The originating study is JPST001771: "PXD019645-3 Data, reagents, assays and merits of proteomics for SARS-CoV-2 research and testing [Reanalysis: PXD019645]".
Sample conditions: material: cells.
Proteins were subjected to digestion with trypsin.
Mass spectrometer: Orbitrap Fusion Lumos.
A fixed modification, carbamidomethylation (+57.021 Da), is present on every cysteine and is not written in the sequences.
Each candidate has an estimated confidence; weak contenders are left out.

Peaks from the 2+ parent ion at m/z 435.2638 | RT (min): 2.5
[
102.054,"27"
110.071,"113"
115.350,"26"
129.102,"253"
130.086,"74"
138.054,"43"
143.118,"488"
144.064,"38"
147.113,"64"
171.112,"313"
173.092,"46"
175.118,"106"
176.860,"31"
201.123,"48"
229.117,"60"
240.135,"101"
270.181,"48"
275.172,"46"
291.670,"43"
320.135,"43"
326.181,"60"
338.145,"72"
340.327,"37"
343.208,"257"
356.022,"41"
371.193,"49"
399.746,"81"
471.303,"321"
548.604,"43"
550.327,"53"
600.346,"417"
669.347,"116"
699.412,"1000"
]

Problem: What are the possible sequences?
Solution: AVVEKPAR (confidence 0.99)

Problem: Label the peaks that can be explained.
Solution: 102.054 = imm. E, 143.118 = a2, 171.112 = b2, 175.118 = y1, 201.123 = internal-VE-CO, 229.117 = internal-VE, 270.181 = b3, 291.670 = y5-H2O^2, 326.181 = y3-NH3, 343.208 = y3, 399.746 = y7^2, 471.303 = y4, 600.346 = y5, 699.412 = y6

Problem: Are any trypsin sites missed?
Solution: Missed sites: 0.

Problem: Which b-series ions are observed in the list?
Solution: b2 and b3.

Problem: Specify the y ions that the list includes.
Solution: y1, y3, y4, y5, y6 and y7.

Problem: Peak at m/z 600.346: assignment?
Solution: It is y5 at m/z 600.346: the last 5 residues (EKPAR), charge 1+.